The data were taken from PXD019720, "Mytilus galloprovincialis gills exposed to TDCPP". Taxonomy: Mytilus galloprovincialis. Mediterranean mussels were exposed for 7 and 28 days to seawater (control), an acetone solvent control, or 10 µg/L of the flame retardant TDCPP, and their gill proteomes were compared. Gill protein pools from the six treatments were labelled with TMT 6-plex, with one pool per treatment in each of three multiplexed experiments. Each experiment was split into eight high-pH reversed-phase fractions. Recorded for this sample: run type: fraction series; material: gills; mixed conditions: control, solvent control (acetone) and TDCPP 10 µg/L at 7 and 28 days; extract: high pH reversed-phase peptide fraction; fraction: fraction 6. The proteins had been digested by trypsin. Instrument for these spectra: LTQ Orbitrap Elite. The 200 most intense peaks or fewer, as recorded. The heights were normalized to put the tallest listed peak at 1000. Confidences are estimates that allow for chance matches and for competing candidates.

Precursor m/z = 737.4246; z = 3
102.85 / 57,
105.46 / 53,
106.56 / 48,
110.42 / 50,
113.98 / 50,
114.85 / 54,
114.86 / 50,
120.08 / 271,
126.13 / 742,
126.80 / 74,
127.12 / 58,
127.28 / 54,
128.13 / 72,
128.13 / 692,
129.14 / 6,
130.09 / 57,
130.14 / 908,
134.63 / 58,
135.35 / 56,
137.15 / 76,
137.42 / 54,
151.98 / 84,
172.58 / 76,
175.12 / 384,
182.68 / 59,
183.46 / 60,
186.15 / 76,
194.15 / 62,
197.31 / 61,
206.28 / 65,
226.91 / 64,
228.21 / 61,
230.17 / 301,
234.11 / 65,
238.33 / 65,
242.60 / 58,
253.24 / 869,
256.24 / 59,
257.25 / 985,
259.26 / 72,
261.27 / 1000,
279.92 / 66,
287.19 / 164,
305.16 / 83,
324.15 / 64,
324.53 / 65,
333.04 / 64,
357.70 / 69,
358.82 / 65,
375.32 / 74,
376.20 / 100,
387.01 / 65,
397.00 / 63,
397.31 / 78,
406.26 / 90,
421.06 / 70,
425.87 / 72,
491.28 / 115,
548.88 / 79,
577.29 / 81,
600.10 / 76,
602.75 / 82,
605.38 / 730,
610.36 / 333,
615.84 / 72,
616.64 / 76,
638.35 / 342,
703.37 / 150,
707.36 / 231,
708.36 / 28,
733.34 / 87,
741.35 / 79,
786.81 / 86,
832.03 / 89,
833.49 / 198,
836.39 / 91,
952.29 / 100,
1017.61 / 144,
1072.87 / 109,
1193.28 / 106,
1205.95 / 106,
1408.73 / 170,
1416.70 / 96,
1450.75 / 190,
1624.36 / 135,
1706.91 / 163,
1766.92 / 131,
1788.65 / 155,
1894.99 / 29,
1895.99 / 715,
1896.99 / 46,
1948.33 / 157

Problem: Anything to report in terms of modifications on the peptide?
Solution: Yes. What should be reported: a TMT 6/10/11-plex tag on the N-terminus and a TMT 6/10/11-plex tag on K7.

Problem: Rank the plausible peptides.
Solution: (tmt)-GFGTDEK(tmt)AIIDVLAFR
ID confidence: 0.99

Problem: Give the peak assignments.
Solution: reporter ion (130.14) | reporter ion (126.13) | y5 (605.38) | reporter ion (128.13) | y1 (175.12) | whole tag (230.17) | immonium F (120.08) | b5 (707.36) | y7 (833.49) | b1 (287.19) | y6-NH3 (703.37) | y9 (1017.61) | b3 (491.28) | y3-NH3 (376.20) | a2 (406.26) | y2-NH3 (305.16) | reporter ion (128.13) | b5 M+1 (708.36) | reporter ion (129.14)

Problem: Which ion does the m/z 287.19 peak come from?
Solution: The ion b1 gives the peak at m/z 287.19; it corresponds to the first residue (G), charge 1+.